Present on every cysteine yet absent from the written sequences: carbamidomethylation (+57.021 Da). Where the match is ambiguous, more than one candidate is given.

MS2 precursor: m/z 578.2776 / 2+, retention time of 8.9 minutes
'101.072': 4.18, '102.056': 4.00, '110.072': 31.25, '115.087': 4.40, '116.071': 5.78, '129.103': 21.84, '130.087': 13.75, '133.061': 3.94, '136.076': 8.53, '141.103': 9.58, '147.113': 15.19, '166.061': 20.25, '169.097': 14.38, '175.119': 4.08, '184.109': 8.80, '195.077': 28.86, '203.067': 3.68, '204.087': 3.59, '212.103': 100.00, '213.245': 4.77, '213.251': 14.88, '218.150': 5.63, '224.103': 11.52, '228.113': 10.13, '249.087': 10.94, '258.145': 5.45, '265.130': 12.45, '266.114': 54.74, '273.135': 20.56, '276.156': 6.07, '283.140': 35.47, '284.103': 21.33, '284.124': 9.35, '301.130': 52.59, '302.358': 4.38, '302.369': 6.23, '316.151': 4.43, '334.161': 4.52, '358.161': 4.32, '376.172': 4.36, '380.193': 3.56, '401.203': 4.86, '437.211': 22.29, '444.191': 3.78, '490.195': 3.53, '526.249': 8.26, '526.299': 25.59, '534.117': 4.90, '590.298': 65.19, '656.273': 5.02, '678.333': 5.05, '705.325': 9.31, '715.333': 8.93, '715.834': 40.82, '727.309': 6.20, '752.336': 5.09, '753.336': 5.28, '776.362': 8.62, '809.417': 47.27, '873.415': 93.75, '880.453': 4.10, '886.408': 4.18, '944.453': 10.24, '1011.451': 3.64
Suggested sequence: NPAPADPM[Oxidation]QAK 99%
PTMs: oxidation on M8
Precursor mass error: +1.4 ppm
Intensity explained: 63%
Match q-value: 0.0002
Protein's organism: Legionella pneumophila
Measured neutral mass: 1154.541 Da
Peptide ends: one end was not made by the enzyme
Fragment matches:
101.072  Imm-Q
129.103  y1-H2O
130.087  y1-NH3
141.103  internal PA-CO
147.113  y1
169.097  internal PA
184.109  a2
195.077  b2-NH3
212.103  b2
218.150  y2
265.130  b3-H2O
266.114  b3-NH3
283.140  b3
284.124  internal PAD
380.193  b4
437.211  y8++
444.191  internal PM[Oxidation]QA
526.299  y5-CH4SO
590.298  y5
656.273  internal PADPM[Oxidation]Q
705.325  y6
776.362  y7
809.417  y8-CH4SO
873.415  y8
880.453  y9-CH4SO
944.453  y9

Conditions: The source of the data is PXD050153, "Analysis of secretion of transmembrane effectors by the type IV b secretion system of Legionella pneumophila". organism=Legionella pneumophila. Cleavage enzyme: trypsin. MS/MS on Q Exactive, fragmentation by HCD.